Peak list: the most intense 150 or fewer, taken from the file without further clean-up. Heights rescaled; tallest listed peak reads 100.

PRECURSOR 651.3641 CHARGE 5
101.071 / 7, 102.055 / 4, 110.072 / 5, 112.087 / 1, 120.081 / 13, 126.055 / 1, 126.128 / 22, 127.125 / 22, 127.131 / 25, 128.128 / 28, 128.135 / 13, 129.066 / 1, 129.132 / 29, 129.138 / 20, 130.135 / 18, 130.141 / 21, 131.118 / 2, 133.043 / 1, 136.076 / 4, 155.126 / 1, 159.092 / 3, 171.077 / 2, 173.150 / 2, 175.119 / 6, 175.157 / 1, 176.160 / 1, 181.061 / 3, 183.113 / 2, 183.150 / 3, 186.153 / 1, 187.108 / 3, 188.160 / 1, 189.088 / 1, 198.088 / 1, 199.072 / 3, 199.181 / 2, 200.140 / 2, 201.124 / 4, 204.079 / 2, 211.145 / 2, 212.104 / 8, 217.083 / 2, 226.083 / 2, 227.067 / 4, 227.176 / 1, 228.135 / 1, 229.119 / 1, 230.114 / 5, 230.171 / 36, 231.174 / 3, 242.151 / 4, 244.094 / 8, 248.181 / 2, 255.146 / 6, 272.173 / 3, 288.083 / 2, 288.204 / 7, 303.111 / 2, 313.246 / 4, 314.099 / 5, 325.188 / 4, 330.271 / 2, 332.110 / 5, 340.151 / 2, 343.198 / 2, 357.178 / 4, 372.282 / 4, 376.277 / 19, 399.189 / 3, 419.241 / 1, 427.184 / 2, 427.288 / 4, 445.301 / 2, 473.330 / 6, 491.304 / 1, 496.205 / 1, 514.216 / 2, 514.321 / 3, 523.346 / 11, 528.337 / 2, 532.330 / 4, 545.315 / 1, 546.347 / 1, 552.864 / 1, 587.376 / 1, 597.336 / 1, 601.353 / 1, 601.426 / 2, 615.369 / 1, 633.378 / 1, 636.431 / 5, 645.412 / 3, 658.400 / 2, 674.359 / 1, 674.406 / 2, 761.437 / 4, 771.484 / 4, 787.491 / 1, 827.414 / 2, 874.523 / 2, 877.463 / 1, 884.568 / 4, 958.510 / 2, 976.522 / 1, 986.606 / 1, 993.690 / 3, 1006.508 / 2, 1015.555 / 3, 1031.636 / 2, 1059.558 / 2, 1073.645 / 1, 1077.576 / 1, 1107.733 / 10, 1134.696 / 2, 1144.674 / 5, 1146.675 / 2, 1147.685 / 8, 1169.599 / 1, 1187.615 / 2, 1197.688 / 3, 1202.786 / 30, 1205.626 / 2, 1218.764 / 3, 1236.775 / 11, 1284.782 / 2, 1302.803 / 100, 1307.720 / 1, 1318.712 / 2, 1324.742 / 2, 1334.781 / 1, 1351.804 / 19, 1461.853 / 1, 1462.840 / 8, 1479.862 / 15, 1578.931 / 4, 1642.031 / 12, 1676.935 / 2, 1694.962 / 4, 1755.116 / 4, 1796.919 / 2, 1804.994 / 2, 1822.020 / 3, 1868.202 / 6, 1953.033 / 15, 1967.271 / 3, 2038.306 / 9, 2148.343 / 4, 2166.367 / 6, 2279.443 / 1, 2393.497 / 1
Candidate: ESDLSSK[TMT6plex]TQLLQDVQDENK[TMT6plex]LFK[TMT6plex] (confident)
Molecular formula: C134[13C]12H241N32[15N]3O47
Calculated monoisotopic mass: 3251.7858 Da
Intensity explained: 52%
Bond coverage: 16 of 21
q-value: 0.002
Species: Homo sapiens
Precursor neutral mass: 3251.784 Da
Order not shown by the fragments: E1-S2, L4-K7, Q12-D13
Assigned peaks:
376.277	y1
523.346	y2
636.431	y3
993.690	y4
1107.733	y5
1236.775	y6
1351.804	y7
1479.862	y8
1578.931	y9
1822.020	y11
217.083	b2
332.110	b3
976.522	b7
1077.576	b8
1205.626	b9
1318.712	b10
1218.764	y6-H2O
1334.781	y7-NH3
1461.853	y8-H2O
1462.840	y8-NH3
1676.935	y10-NH3
1804.994	y11-NH3
199.072	b2-H2O
314.099	b3-H2O
427.184	b4-H2O
514.216	b5-H2O
958.510	b7-H2O
1059.558	b8-H2O
1187.615	b9-H2O
102.055	a1
189.088	a2
325.188	int TQL-H2O
343.198	int TQL
357.178	int LQD
514.321	int SSK[TMT6plex]-H2O
528.337	int SK[TMT6plex]T-H2O
532.330	int SSK[TMT6plex]
546.347	int SK[TMT6plex]T
587.376	int K[TMT6plex]TQ
601.353	int ENK[TMT6plex]
633.378	int SSK[TMT6plex]T
645.412	int LSSK[TMT6plex]
674.406	int SK[TMT6plex]TQ
101.071	imm. Q
120.081	imm. F
230.171	intact tag
126.128	reporter ion
127.125	reporter ion
127.131	reporter ion
128.128	reporter ion
128.135	reporter ion
129.132	reporter ion
129.138	reporter ion
130.135	reporter ion
130.141	reporter ion
231.174	intact tag M+1

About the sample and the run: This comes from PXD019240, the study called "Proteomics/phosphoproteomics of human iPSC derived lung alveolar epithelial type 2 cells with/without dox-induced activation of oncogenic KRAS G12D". The sample derives from Homo sapiens. The sample: strain: iPSC line with NKX2-1 GFP and SFTPC tdTomato reporters; material: iPSC-derived alveolar epithelial type 2 cells; genotype: doxycycline-inducible KRAS G12D in AAVS1; extract: whole proteome; tmt mix: doxycycline vs vehicle. The protease used was trypsin. Note that the instrument was Q Exactive HF-X. Charge deconvolution was applied to those fragments whose charge was readable.